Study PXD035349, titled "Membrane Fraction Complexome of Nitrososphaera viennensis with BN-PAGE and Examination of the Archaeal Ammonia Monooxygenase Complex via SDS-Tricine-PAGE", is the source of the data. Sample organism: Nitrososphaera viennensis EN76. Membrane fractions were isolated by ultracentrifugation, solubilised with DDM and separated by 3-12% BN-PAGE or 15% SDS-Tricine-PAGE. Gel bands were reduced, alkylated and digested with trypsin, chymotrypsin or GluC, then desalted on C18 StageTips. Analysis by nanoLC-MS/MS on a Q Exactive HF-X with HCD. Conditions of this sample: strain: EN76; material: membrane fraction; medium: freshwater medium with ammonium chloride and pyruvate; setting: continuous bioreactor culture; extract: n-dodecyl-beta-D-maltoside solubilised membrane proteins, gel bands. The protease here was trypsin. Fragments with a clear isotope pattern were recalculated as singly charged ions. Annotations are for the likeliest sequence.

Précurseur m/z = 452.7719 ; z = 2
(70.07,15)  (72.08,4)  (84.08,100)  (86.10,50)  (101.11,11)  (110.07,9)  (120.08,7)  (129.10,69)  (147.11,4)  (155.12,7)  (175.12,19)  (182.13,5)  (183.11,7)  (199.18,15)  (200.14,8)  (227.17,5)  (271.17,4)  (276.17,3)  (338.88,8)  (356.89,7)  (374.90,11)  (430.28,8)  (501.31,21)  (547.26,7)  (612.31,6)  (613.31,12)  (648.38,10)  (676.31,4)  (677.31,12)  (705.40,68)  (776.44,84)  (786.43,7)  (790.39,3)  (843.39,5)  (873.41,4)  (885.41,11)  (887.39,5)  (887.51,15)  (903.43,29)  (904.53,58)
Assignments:
84.08 → imm. K-NH3
86.10 → imm. L/I
101.11 → a1
120.08 → imm. F
175.12 → y1
182.13 → b2-H2O
183.11 → b2-NH3
200.14 → b2
271.17 → y2-NH3
430.28 → y4
501.31 → y5
648.38 → y6
705.40 → y7
776.44 → y8
904.53 → p
Top hit: KAGFAAALR
Assignment confidence: near certain, 99%
Also possible: none close
Calculated mass: 903.5290 Da | Bond coverage: 6 of 8 | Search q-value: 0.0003 | From protein: NADH-quinone oxidoreductase subunit N (nuoN, A0A060HFK6) | Residues: 256-264 | Order not fixed by the main ion series: A6-L8